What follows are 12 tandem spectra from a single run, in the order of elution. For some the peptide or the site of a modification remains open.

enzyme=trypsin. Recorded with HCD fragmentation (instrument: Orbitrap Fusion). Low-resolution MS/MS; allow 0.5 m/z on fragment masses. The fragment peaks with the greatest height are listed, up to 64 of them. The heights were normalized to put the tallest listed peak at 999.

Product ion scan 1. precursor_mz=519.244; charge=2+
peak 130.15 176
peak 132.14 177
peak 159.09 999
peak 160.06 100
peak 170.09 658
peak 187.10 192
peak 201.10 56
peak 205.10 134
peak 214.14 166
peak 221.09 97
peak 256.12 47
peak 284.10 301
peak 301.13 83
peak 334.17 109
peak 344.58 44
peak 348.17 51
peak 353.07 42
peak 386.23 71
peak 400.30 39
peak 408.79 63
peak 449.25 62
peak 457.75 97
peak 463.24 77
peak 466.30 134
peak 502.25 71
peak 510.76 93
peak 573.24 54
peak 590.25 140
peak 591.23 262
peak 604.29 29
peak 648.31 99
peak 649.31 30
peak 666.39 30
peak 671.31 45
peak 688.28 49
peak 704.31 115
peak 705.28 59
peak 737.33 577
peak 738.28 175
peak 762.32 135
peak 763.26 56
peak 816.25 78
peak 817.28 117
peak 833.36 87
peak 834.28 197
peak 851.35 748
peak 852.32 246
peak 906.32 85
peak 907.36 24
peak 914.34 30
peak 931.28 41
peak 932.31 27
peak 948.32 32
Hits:
1. WNFRTQDA (confidence 99%)
Theoretical neutral mass: 1036.4726 Da; Measured neutral mass: 1036.473 Da
Assigned peaks:
187.10,y2-18
205.10,y2
284.10,b2-17
301.13,b2
573.24,y5-17
590.25,y5
604.29,b4
688.28,b5-17
737.33,y6
738.28,y6 13C
816.25,b6-17
833.36,b6
834.28,y7-17
851.35,y7
852.32,y7 13C
931.28,b7-17
932.31,b7-17 13C
948.32,b7

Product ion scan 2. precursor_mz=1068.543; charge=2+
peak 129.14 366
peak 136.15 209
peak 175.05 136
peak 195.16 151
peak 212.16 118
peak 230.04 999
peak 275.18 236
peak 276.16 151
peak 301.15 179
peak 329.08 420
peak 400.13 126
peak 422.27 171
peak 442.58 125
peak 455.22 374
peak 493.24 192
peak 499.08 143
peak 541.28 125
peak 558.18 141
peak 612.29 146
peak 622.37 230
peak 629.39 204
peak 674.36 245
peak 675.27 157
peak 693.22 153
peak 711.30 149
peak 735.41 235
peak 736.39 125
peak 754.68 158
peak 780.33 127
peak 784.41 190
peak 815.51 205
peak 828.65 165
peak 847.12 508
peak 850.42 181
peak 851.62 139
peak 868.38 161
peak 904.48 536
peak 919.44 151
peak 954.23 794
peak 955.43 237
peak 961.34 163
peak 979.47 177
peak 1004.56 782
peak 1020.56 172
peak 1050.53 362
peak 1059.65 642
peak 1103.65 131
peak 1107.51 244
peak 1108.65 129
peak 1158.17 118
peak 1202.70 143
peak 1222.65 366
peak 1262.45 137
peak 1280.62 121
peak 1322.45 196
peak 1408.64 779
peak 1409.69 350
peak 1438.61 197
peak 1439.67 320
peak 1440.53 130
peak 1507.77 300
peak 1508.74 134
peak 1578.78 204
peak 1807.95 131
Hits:
1. TQVN(deam)NAVSVDEKDIEAFKK (confidence 60%)
2. TQVNN(deam)AVSVDEKDIEAFKK (confidence 40%)
Measured neutral mass: 2135.071 Da
Assigned peaks for the leading candidate:
129.14,y1-18
212.16,b2-18
230.04,b2
275.18,y2
301.15,a3
329.08,b3
422.27,y3
493.24,y4
541.28,b5-17
558.18,b5
612.29,b6-17 or y10(2+)
622.37,y5
629.39,b6
711.30,b7-17
735.41,y6
736.39,y6 13C
754.68,y13(2+)
815.51,b8
847.12,y15(2+)
850.42,y7
904.48,y16(2+)
954.23,y17(2+)
1059.65,precursor-18(2+)
1107.51,y9
1108.65,y9 13C
1222.65,y10
1408.64,y12
1409.69,y12 13C
1507.77,y13
1508.74,y13 13C
1578.78,y14
1807.95,y16

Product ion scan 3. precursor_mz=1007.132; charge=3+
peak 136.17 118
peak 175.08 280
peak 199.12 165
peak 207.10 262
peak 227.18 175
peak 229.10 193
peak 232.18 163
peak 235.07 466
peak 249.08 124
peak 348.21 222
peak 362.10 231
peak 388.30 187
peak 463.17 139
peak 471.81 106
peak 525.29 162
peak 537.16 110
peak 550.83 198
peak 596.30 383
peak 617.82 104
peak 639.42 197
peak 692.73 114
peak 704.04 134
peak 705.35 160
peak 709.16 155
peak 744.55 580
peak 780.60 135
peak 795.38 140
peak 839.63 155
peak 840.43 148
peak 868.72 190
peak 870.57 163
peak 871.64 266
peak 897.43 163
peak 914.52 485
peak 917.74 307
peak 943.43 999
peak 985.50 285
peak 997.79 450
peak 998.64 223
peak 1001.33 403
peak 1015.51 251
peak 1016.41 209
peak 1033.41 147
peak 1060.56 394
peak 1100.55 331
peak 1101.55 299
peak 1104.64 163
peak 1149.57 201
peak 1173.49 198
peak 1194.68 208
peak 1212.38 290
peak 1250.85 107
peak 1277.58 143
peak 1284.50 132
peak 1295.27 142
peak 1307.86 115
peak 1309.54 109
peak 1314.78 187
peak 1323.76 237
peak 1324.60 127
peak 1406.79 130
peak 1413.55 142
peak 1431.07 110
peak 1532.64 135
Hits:
1. LLFQEAHNGPAVEAQEEEEEQDHGVGR isolated at M+1 (confidence 90%)
Theoretical neutral mass: 3017.3751 Da; Measured neutral mass: 3018.374 Da (M+1 peak)
Assigned peaks:
175.08,y1
199.12,a2
227.18,b2
232.18,y2
388.30,y4
525.29,y5
639.42,b12(2+)
704.04,b13(2+)
871.64,y15(2+)
897.43,y8
1033.41,y19(2+)
1194.68,y22(2+)
1277.58,b12
1284.50,y11
1406.79,b13
1413.55,y12

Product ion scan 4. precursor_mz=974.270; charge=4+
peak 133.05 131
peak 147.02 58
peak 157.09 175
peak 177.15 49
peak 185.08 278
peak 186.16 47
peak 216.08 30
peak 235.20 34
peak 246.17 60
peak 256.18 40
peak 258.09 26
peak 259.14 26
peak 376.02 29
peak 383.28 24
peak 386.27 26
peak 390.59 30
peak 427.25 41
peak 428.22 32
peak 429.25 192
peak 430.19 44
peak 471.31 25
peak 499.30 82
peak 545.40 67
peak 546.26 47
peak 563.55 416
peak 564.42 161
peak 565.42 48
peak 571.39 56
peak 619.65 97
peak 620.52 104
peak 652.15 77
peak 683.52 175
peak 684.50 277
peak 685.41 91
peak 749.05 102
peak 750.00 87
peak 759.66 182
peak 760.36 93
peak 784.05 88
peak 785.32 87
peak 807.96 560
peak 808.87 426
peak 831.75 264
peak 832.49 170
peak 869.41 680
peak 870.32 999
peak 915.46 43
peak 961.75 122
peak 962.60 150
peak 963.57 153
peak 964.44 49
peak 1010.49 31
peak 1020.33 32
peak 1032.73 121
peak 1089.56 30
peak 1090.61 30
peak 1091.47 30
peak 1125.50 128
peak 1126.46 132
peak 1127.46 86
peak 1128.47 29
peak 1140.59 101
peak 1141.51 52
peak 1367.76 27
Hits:
1. DLM(ox)HGLITLMLDSRIEDLEEGQ(deam)QVIRSVNLLVVK (confidence 45%)
2. DLM(ox)HGLITLMLDSRIEDLEEGQQVIRSVNLLVVK isolated at M+1 (confidence 35%)
3. DLM(ox)HGLITLMLDSRIEDLEEGQQ(deam)VIRSVNLLVVK (confidence 5%)
Measured neutral mass: 3893.051 Da
Assigned peaks for the leading candidate:
147.02,y1
246.17,y2
376.02,b3
620.52,y11(2+)
683.52,b6
684.50,y12(2+)
749.05,y13(2+)
869.41,a8
962.60,y25(3+) or y17(2+)
1010.49,b9
1367.76,y12

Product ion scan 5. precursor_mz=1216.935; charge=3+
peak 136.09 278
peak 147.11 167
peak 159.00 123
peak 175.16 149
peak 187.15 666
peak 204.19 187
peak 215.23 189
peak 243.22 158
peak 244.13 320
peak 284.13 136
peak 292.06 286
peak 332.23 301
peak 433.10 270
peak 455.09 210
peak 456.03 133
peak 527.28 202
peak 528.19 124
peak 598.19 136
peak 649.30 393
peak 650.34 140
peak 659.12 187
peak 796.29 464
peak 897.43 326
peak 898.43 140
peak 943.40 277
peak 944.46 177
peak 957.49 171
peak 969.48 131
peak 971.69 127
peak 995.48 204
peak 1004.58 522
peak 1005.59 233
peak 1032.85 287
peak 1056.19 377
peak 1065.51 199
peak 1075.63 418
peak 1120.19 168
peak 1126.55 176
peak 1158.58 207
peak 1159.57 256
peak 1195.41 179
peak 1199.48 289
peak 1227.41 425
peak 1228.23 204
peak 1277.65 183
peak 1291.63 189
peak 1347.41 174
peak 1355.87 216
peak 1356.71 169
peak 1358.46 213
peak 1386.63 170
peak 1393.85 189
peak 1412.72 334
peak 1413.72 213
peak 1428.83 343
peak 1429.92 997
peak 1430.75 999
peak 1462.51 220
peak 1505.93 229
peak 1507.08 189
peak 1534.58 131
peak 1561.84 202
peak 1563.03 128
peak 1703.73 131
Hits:
1. YQYALSVLEKPMDFTGNDTYN(deam)LDRSKAPWPK (confidence 40%)
2. YQYALSVLEKPMDFTGN(deam)DTYNLDRSKAPWPK (confidence 35%)
3. YQYALSVLEKPMDFTGNDTYNLDRSKAPWPK isolated at M+1 (confidence 5%)
Measured neutral mass: 3647.783 Da
Assigned peaks for the leading candidate:
136.09,immonium Y
147.11,y1
159.00,immonium W
244.13,y2
292.06,b2
455.09,b3
527.28,y4
598.19,y5
969.48,y8
1004.58,y26(3+)
1056.19,y18(2+)
1120.19,y29(3+)
1227.41,y21(2+)
1291.63,y22(2+)
1412.72,y24(2+)
1462.51,y25(2+) or b25(2+)
1505.93,y26(2+)
1561.84,b27(2+)
1703.73,b29(2+)

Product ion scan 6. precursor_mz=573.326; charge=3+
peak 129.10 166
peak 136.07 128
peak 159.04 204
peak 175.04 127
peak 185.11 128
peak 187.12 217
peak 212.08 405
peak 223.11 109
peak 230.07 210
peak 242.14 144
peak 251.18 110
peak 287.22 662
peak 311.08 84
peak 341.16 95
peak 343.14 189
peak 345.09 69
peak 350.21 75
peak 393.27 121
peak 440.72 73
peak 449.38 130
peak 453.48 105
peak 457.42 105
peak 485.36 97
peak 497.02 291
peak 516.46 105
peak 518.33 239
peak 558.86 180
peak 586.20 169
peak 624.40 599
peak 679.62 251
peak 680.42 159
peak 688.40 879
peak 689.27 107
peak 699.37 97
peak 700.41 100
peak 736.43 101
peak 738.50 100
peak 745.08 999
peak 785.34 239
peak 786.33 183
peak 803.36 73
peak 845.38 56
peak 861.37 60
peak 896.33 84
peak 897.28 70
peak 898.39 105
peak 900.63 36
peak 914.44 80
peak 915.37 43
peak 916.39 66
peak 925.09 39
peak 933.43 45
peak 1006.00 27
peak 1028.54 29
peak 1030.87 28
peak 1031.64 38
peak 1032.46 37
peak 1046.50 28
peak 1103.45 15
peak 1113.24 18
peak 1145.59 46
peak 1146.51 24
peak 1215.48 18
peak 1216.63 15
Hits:
1. (carb)-SVLQVLHIPDERLR (confidence 90%)
Theoretical neutral mass: 1716.9635 Da; Measured neutral mass: 1716.956 Da
Assigned peaks:
175.04,y1
212.08,b2-18
230.07,b2
287.22,y4(2+)
343.14,b3
393.27,y6(2+)
440.72,y7-18(2+)
497.02,y12(3+)
518.33,y8(2+)
624.40,y10(2+)
688.40,y5 or y11(2+)
736.43,y12-17(2+) or y12-18(2+)
745.08,y12(2+)
785.34,y6
803.36,b7-17
898.39,y7
916.39,b8-17
933.43,b8
1145.59,b10
1146.51,b10 13C

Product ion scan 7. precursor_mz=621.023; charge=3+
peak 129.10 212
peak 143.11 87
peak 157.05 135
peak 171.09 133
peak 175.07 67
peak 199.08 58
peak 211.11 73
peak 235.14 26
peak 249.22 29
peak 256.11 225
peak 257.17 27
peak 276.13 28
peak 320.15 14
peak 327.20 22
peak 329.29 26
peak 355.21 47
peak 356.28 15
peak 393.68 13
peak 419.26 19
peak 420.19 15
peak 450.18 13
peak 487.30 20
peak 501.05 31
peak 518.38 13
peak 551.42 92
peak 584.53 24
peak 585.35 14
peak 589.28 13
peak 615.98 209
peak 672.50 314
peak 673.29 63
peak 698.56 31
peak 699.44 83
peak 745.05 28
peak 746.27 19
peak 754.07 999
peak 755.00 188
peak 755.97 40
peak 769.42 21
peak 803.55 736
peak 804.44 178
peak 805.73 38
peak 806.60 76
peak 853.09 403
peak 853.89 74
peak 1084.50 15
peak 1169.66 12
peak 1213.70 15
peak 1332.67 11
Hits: no confident match
Measured neutral mass: 1860.047 Da

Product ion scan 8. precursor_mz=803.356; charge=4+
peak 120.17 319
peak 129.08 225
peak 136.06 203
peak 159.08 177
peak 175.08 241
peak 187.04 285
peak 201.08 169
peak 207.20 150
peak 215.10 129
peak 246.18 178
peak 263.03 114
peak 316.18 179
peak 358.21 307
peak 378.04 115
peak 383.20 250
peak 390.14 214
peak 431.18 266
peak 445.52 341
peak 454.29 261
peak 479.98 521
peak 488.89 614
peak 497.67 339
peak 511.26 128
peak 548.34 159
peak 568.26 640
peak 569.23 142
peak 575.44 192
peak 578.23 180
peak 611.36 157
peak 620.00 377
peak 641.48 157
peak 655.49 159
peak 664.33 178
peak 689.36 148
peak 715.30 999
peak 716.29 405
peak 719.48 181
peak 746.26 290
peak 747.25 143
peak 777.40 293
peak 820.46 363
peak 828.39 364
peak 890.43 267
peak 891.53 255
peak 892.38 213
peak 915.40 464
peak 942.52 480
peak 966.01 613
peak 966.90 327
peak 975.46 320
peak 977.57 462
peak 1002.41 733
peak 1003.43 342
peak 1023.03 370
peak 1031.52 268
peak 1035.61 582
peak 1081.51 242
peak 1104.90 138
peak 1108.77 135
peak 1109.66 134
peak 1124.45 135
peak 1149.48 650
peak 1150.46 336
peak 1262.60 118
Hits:
1. QFHHGDGQSFN(deam)AEDFDDIFSSIFGQHAR (confidence 90%)
Theoretical neutral mass: 3209.3864 Da; Measured neutral mass: 3209.395 Da
Assigned peaks:
120.17,immonium F
175.08,y1
207.20,b3(2+)
246.18,y2
358.21,y6(2+)
383.20,y3
390.14,b7(2+)
454.29,b8(2+)
497.67,b9(2+)
511.26,y4
568.26,y5
569.23,y5 13C
575.44,y10(2+)
664.33,b12(2+)
689.36,y12(2+)
715.30,y6
716.29,y6 13C
777.40,b14-18(2+)
820.46,y14(2+)
828.39,y7
915.40,y8
942.52,y16(2+)
966.01,b17-18(2+)
1002.41,y9
1003.43,y9 13C
1031.52,b18(2+)
1035.61,y18(2+)
1104.90,b19(2+)
1108.77,y19(2+)
1124.45,b10-17
1149.48,y10
1150.46,y10 13C
1262.60,y11

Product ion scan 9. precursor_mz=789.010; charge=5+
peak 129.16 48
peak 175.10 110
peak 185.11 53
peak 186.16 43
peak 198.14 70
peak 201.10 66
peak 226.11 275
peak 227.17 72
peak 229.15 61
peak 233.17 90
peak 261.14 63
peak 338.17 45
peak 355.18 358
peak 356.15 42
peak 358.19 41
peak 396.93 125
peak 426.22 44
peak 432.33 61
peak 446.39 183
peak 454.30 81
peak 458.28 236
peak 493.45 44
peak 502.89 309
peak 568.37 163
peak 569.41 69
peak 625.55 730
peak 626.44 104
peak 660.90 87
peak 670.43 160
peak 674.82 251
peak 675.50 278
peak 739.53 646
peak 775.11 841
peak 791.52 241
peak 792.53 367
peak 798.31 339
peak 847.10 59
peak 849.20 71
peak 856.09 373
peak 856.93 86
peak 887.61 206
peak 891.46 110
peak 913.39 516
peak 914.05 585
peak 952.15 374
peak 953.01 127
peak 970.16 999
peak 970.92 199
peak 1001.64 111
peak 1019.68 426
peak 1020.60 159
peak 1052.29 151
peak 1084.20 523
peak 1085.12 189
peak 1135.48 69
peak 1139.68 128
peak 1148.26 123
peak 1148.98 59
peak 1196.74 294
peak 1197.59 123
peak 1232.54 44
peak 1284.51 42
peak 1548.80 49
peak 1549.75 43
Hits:
1. LHK(carb)AHYVLMNVEAPQEVIDELETTFRFNDAVIR (confidence 85%)
Theoretical neutral mass: 3939.9942 Da; Measured neutral mass: 3940.014 Da
Assigned peaks:
175.10,y1
233.17,b2-18
458.28,y4
493.45,b4
670.43,y11(2+) or y6-17
675.50,b11(2+)
791.52,y13(2+)
798.31,y20(3+)
856.09,y14(2+)
913.39,y15(2+)
952.15,b16(2+)
970.16,y16(2+)
1019.68,y17(2+)
1084.20,y18(2+)
1148.26,y19(2+)
1196.74,y20(2+)

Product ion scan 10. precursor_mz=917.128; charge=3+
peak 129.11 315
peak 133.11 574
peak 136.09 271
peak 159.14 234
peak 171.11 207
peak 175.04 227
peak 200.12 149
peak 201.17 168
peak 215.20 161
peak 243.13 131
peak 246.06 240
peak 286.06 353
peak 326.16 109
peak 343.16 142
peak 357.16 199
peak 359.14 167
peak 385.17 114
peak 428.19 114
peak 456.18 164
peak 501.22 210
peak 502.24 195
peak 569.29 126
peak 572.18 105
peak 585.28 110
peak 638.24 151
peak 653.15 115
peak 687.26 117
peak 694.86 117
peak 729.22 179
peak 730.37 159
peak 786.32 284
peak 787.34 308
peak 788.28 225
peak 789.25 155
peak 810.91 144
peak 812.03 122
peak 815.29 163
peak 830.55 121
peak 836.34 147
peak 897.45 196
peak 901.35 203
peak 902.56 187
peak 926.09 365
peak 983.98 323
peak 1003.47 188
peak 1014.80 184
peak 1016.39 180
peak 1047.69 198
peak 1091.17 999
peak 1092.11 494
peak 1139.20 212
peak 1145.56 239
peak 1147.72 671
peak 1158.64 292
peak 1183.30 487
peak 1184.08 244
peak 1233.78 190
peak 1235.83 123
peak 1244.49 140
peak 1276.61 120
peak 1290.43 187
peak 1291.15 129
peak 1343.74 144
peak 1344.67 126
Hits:
1. GLDVAISQN(deam)GFFRLVDSNGSVFYSR (confidence 90%)
2. GLDVAISQ(deam)NGFFRLVDSNGSVFYSR (confidence 5%)
Theoretical neutral mass: 2748.3507 Da; Measured neutral mass: 2748.362 Da
Assigned peaks for the leading candidate:
136.09,immonium Y
171.11,b2
175.04,y1
286.06,b3
357.16,a4
385.17,b4
428.19,a5
456.18,b5
569.29,b6
572.18,y4
638.24,b7-18
694.86,b13-18(2+)
815.29,y7
897.45,y15(2+)
926.09,y16(2+)
1016.39,y9
1047.69,y18(2+)
1091.17,y19(2+)
1147.72,y20(2+)
1183.30,y21(2+)
1244.49,b23(2+)
1290.43,y23(2+)
1343.74,y12
1344.67,y12 13C

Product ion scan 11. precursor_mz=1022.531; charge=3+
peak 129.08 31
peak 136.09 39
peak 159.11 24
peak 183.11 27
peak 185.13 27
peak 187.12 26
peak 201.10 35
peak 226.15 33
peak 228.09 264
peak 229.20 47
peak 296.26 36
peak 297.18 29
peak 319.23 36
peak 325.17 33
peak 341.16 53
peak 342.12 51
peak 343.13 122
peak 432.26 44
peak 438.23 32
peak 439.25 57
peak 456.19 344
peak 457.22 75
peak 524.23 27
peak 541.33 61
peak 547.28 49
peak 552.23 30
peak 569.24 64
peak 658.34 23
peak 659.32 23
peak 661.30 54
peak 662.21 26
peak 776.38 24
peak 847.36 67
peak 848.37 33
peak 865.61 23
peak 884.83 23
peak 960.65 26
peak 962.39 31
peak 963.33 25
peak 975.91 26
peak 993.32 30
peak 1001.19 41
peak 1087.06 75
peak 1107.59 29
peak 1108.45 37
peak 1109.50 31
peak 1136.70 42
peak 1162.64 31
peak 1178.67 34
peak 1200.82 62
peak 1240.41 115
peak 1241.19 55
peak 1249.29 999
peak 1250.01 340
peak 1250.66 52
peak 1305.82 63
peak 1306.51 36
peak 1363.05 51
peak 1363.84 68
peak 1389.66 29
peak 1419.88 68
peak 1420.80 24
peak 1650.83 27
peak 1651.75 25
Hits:
1. INLDIPGAVAQALREDLGGTVDAN(deam)NDITAK (confidence 55%)
2. INLDIPGAVAQALREDLGGTVDANN(deam)DITAK (confidence 45%)
Measured neutral mass: 3064.571 Da
Assigned peaks for the leading candidate:
129.08,y1-18
201.10,y2-17
228.09,b2
319.23,y3
341.16,b3
432.26,y4
438.23,b4-18
439.25,b4-17
456.19,b4
457.22,b4 13C
541.33,a5
547.28,y5
552.23,b5-17
569.24,b5
661.30,y6
662.21,y6 13C
847.36,y8
848.37,y8 13C
962.39,y9
1087.06,y21(2+)
1162.64,y11
1240.41,y25-18(2+) or y25-17(2+)
1249.29,y25(2+)
1305.82,y26(2+)
1363.05,y27(2+)
1389.66,y14
1419.88,y28(2+)

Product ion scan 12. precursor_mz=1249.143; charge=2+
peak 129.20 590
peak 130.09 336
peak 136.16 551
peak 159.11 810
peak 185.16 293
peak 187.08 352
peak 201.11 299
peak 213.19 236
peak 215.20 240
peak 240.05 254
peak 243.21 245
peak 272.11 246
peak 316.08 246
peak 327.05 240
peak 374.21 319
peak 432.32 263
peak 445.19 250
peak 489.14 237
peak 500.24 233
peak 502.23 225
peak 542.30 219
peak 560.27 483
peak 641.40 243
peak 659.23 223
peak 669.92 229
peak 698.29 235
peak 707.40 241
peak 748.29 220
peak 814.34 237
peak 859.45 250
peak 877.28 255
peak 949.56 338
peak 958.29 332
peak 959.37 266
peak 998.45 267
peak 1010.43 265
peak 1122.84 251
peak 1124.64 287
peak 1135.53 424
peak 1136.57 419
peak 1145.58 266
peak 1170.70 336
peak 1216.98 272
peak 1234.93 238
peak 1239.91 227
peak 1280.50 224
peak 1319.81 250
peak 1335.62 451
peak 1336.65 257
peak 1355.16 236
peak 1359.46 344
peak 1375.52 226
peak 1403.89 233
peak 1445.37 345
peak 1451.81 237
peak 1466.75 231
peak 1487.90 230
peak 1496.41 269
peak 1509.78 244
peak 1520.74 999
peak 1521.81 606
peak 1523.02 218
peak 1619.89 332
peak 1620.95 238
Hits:
1. LAEGEEFTVGQ(deam)SISVELFADVKK (confidence 45%)
2. LAEGEEFTVGQSISVELFADVKK isolated at M+1 (confidence 45%)
Measured neutral mass: 2496.271 Da
Assigned peaks for the leading candidate:
185.16,b2
374.21,y3
489.14,y4
500.24,b5
542.30,y5-18
560.27,y5
707.40,y6
748.29,a7
859.45,b8-18
877.28,b8
949.56,y8
1135.53,y10
1239.91,precursor-18(2+)
1335.62,y12
1336.65,y12 13C
1521.81,y14